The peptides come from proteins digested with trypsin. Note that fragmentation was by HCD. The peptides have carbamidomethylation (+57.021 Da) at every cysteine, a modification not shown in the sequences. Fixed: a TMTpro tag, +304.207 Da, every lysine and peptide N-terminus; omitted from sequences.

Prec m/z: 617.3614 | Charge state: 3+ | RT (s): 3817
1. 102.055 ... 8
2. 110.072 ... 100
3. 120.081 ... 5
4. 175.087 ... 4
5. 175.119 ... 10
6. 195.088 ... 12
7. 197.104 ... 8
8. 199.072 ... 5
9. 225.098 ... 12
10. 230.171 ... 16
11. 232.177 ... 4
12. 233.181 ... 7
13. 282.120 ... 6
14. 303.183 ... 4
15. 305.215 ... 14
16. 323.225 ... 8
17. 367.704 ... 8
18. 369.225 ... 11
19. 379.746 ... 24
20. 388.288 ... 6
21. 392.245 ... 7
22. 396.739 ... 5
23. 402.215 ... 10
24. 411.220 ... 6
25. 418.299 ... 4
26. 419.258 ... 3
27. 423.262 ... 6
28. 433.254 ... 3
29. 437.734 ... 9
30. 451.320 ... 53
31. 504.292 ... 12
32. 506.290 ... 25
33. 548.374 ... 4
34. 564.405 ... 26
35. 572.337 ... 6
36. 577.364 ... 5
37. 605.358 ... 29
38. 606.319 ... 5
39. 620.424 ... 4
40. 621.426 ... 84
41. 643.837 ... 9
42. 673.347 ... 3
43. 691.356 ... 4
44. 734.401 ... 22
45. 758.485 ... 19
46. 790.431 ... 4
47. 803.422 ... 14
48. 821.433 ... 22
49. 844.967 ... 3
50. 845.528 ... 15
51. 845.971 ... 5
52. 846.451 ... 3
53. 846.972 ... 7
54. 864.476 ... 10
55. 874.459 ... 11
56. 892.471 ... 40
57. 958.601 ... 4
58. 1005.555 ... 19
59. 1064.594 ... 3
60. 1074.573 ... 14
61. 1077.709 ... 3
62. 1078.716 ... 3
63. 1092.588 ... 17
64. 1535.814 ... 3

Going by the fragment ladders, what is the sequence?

Converting the precursor at m/z 617.3614 (3+) to neutral mass gives 1849.062 Da.

y series (read from the C-terminus; start 19.018, water plus a proton):
y1 451.320: +432.302 = K(+304.21)
y2 564.405: +113.085 = L/I
y3 621.426: +57.021 = G
y4 758.485: +137.059 = H
y6 958.601: +200.116 = a gap consistent with L/I + S, or T + V
Mass difference, last y ion to MH+: 891.47 = unidentified residues

The b series is read from the N-terminus and starts from a proton (1.007):
b1 392.245: +391.238 = S with the terminal +304.21
b2 506.290: +114.045 = N
b3 605.358: +99.068 = V
b4 734.401: +129.043 = E
b5 821.433: +87.032 = S
b6 892.471: +71.038 = A
b7 1005.555: +113.084 = L/I
b8 1092.588: +87.033 = S

The matched sequence, SNVESALSHGLK, has a theoretical mass of 1849.055 Da. The masses do not tell L from I, so that choice is not read from the ladders.

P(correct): 99%
Identified fragments: 110.072 = imm H, 621.426 = y3, 451.320 = y1, 892.471 = b6, 605.358 = b3, 564.405 = y2, 506.290 = b2, 379.746 = y4 2+, 821.433 = b5, 734.401 = b4, 758.485 = y4, 1005.555 = b7, 1092.588 = b8, 305.215 = whole tag, 803.422 = b5-H2O, 1074.573 = b8-H2O, 225.098 = int. SH, 195.088 = int. HG, 874.459 = b6-H2O, 864.476 = a6, 643.837 = b10 2+, 102.055 = imm E, 197.104 = int. SH-CO, 392.245 = b1, 423.262 = y5 2+, 282.120 = int. SHG, 577.364 = a3, 606.319 = b9-H2O 2+, 958.601 = y6, 1064.594 = a8